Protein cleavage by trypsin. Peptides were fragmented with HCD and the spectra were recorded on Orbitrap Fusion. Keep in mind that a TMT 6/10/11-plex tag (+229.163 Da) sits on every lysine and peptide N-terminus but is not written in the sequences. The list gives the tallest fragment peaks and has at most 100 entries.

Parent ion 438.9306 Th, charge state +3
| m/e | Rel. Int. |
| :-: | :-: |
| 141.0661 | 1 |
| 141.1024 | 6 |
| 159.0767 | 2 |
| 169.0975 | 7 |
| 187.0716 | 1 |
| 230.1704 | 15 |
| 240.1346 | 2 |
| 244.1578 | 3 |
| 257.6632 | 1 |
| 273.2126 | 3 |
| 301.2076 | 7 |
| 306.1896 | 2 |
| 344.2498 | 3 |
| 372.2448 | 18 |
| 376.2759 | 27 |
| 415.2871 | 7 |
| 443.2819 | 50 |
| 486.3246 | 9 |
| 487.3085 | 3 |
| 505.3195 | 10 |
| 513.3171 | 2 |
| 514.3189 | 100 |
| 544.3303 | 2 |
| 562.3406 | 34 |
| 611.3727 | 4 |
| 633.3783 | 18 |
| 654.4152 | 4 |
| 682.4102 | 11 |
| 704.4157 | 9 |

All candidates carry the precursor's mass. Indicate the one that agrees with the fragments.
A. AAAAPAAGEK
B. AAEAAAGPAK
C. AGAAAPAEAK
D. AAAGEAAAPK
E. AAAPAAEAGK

A, sequence AAAAPAAGEK.

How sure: confident
Assigned peaks:
mz,ion
376.2759,y1
505.3195,y2
562.3406,y3
633.3783,y4
704.4157,y5
301.2076,b1
372.2448,b2
443.2819,b3
514.3189,b4
611.3727,b5
682.4102,b6
487.3085,y2-H2O
244.1578,y2-H2O++
544.3303,y3-H2O
273.2126,a1
344.2498,a2
415.2871,a3
486.3246,a4
654.4152,a6
141.1024,int. AP-CO
159.0767,int. GE-CO
169.0975,int. AP
187.0716,int. GE
240.1346,int. AAP
230.1704,intact tag